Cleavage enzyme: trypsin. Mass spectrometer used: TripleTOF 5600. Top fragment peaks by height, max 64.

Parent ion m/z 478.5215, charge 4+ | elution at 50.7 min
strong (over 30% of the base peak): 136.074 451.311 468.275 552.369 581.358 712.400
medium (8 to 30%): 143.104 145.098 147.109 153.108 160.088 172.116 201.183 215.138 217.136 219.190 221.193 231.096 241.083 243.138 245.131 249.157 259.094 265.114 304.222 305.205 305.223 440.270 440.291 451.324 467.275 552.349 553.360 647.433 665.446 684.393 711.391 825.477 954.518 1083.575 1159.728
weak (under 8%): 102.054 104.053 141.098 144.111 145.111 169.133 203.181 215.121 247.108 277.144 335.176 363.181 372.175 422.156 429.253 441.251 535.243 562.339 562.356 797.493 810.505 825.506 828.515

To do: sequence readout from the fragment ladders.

Precursor record: m/z 478.5215 | charge 4+ | neutral mass 1910.057 Da.

y fragments, read from the C-terminus, starting with one water and one proton (19.018):
y1 451.324: +432.306 = K(+304.21)
y2 552.369: +101.045 = T
y3 665.446: +113.077 = L/I
y4 828.515: +163.069 = Y
Gap from the last y ion to MH+: 1082.55 = a stretch that the mass alone does not identify

b ions: N-terminus first, starting mass one proton (1.007):
b1 468.275: +467.268 = Y with the terminal +304.21
b2 581.358: +113.083 = L/I
b3 712.400: +131.042 = M
b4 825.477: +113.077 = L/I
b5 954.518: +129.041 = E
b6 1083.575: +129.057 = E

Peptide matched to the spectrum: (itraq8)-YLMIEEYLTK(itraq8), computed mass 1910.068 Da. The mass differences alone cannot distinguish L from I.

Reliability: secure, 99%
Fragment assignments: b1 = 468.275 | imm. Y = 136.074 | b2 = 581.358 | b3 = 712.400 | y2 = 552.369 | y1 = 451.324 | internal LM-CO = 217.136 | b5 = 954.518 | b6 = 1083.575 | b4 = 825.477 | internal LT = 215.138 | a2 = 553.360 | internal EE = 259.094 | y3 = 665.446 | internal EE-CO = 231.096 | internal EE-H2O = 241.083 | internal LM = 245.131 | y3-H2O = 647.433 | a3 = 684.393 | internal IEE = 372.175 | internal IEEY = 535.243 | internal EEY = 422.156 | y4-H2O = 810.505 | imm. M = 104.053 | a4 = 797.493 | imm. E = 102.054 | y4 = 828.515